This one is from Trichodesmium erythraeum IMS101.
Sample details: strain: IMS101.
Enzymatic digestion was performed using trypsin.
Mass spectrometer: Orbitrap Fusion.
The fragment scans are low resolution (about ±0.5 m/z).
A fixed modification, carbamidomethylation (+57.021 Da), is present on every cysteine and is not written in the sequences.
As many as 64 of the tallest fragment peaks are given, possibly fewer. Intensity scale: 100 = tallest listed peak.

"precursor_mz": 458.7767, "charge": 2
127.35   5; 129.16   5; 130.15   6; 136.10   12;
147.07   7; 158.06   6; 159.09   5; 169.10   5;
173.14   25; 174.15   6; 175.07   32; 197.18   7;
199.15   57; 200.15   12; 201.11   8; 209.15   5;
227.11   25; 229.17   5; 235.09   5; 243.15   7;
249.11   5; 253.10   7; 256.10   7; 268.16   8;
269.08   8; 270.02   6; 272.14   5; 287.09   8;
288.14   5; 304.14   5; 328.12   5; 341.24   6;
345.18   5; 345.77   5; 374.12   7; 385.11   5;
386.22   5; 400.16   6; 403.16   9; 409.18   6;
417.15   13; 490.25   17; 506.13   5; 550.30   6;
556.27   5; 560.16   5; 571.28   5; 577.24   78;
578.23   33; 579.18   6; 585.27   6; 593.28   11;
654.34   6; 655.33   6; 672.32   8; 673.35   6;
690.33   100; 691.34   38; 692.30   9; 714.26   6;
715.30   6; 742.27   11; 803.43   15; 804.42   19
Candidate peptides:
1. LLISSVER, firm
Monoisotopic mass: 915.5389 Da
Precursor error: -0.1 ppm
Matched intensity: 58%
Backbone bonds with an ion: 7 of 7
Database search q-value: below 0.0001
Measured neutral mass: 915.539 Da
Residues whose order the peaks leave open: none
Labelled peaks: [(158.06, "y1-NH3+"), (175.07, "y1+"), (199.15, "a2+"), (209.15, "b2-H2O+"), (227.11, "b2+"), (287.09, "y2-NH3+"), (304.14, "y2+"), (403.16, "y3+"), (409.18, "b4-H2O+"), (490.25, "y4+"), (577.24, "y5+"), (578.23, "y5+ isotope"), (672.32, "y6-H2O+"), (690.33, "y6+"), (691.34, "y6+ isotope"), (742.27, "b7+"), (803.43, "y7+")]